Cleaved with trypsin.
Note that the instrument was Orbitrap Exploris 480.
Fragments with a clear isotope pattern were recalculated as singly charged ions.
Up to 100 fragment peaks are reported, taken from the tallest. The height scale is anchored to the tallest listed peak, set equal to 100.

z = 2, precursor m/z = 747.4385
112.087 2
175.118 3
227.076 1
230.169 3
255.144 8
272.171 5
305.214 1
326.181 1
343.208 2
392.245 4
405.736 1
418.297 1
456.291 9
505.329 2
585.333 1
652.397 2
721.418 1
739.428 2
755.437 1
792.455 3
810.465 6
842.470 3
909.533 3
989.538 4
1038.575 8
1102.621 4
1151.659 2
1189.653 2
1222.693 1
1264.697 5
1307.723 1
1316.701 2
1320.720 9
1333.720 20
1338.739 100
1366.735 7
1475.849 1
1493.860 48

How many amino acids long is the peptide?
It has 11 residues.

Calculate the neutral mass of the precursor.
Taking the proton mass 1.00728 off the m/z and then multiplying by 2 gives 1492.862 Da.

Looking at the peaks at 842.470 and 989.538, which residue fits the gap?
Gap 147.068: phenylalanine (F), residue mass 147.068.

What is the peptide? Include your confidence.
[+304.2071]-SLFSAVELAPR, 0.99

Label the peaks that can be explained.
112.087 immonium R-NH3; 175.118 y_1+; 255.144 y_2-NH3+; 272.171 y_2+; 305.214 cleaved tag; 326.181 y_3-NH3+; 343.208 y_3+; 392.245 b_1+; 456.291 y_4+; 505.329 b_2+; 585.333 y_5+; 652.397 b_3+; 721.418 b_4-H2O+; 739.428 b_4+; 755.437 y_7+; 792.455 b_5-H2O+; 810.465 b_5+; 842.470 y_8+; 909.533 b_6+; 989.538 y_9+; 1038.575 b_7+; 1102.621 y_10+; 1151.659 b_8+; 1222.693 b_9+; 1493.860 p+

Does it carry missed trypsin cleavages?
Missed cleavages: none.

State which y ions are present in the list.
y1, y2, y3, y4, y5, y7, y8, y9 and y10.

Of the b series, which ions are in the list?
b1, b2, b3, b4, b5, b6, b7, b8 and b9.

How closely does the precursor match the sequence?
From the calculated m/z, 747.4360, an error of +3.4 ppm follows.